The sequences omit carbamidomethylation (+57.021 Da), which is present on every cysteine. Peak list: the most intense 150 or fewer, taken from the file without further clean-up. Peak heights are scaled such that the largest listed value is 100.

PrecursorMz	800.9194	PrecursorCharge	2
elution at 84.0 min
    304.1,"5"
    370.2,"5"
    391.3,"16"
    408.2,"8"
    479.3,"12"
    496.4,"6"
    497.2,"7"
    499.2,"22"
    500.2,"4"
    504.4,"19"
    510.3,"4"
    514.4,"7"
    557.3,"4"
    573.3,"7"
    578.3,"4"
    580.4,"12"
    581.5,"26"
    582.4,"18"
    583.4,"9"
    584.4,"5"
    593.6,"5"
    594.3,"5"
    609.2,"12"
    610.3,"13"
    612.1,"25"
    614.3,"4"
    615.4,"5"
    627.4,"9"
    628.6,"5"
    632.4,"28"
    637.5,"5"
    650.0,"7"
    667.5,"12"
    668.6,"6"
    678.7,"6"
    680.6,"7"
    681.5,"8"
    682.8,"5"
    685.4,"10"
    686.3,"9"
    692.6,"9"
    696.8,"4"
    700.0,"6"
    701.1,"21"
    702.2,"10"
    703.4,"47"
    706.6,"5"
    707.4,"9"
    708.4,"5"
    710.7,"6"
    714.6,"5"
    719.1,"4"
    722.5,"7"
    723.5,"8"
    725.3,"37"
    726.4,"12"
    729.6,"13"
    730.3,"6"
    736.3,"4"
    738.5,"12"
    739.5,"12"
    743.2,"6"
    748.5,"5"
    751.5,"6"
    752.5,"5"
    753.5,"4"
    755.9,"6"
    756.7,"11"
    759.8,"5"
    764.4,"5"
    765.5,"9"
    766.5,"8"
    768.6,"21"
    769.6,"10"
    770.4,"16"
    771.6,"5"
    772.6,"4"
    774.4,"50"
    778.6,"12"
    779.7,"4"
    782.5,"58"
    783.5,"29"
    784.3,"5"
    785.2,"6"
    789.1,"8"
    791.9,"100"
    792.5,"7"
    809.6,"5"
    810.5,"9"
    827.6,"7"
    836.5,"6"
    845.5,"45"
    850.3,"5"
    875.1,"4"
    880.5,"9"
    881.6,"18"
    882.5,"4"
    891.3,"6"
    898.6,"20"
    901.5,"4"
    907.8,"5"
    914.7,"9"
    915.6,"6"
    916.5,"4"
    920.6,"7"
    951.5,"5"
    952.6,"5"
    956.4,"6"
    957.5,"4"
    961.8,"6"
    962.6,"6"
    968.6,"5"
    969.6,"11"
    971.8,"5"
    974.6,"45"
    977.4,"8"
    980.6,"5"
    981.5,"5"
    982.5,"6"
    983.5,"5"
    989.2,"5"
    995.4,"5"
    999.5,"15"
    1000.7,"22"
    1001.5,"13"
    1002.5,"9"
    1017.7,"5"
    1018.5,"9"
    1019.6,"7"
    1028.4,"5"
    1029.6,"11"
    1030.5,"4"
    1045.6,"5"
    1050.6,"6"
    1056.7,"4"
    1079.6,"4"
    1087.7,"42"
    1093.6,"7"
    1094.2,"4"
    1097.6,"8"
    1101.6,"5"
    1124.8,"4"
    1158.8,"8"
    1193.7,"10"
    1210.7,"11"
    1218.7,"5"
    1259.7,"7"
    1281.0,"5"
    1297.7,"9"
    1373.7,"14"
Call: QVNTALEAAAQLSER
Reliability: firm, 99%
Molecular formula: C66H113N21O25 | Mass error: +1.6 ppm | Explained intensity: 36% | Bonds covered: 12 of 14 | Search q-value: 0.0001 | Protein: Acetoin:2,6-dichlorophenolindophenol oxidoreductase subunit beta (acoB, O34591) | Protein positions: 225-239 | Measured neutral mass: 1599.824 Da | Stretches of unproven order: Q1-V2, E14-R15
Peak assignments:
* 391.3 = y3
* 504.4 = y4
* 632.4 = y5
* 703.4 = y6
* 774.4 = y7
* 845.5 = y8
* 974.6 = y9
* 1087.7 = y10
* 1158.8 = y11
* 1259.7 = y12
* 1373.7 = y13
* 514.4 = b5
* 627.4 = b6
* 898.6 = b9
* 969.6 = b10
* 1097.6 = b11
* 1210.7 = b12
* 1297.7 = b13
* 685.4 = y6-H2O
* 496.4 = b5-H2O
* 497.2 = b5-NH3
* 738.5 = b7-H2O
* 810.5 = b8-NH3
* 880.5 = b9-H2O
* 951.5 = b10-H2O
* 1079.6 = b11-H2O
* 1193.7 = b12-NH3
* 791.9 = prec-H2O^2+
* 628.6 = b6 13C

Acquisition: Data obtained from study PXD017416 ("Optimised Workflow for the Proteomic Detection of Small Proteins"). The sample was sourced from Bacillus subtilis subsp. subtilis str. 168. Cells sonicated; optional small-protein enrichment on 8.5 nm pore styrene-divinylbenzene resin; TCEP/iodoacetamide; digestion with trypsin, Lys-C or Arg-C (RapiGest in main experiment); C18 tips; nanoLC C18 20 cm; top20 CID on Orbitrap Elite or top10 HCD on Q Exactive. The sample: strain: 168 trp+; material: cells; extract: trypsin digest; method: LTQ Orbitrap Elite, CID. The peptides result from digestion with trypsin. The peptide ions were fragmented by CID. Fragment masses are of low resolution, good to about 0.5 m/z.